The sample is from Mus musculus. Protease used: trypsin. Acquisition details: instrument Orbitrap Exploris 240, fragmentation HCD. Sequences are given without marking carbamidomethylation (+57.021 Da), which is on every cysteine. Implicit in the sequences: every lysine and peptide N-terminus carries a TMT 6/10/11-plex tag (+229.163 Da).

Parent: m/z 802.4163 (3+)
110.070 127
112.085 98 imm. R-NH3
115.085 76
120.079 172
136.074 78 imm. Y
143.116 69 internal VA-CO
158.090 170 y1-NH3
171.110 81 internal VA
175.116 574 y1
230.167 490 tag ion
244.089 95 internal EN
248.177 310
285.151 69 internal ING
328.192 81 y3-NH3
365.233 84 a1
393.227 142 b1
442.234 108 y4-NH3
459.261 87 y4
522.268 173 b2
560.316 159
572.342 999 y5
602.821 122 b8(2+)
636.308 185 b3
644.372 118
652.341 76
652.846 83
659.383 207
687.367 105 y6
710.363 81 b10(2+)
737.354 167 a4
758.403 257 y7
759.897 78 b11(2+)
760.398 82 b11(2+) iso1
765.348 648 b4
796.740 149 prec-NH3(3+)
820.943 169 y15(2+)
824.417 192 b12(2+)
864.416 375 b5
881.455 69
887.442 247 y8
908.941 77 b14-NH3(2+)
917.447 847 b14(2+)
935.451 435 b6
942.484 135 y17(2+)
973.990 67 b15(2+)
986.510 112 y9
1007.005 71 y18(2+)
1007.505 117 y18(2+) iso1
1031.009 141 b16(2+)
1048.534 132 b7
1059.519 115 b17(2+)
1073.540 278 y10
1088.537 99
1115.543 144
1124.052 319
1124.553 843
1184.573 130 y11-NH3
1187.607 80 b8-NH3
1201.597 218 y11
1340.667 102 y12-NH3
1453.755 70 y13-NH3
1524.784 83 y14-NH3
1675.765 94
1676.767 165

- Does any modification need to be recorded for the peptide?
  No.

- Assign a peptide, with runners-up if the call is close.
  YENEVALRQSVEADINGLR
Confidence: 99%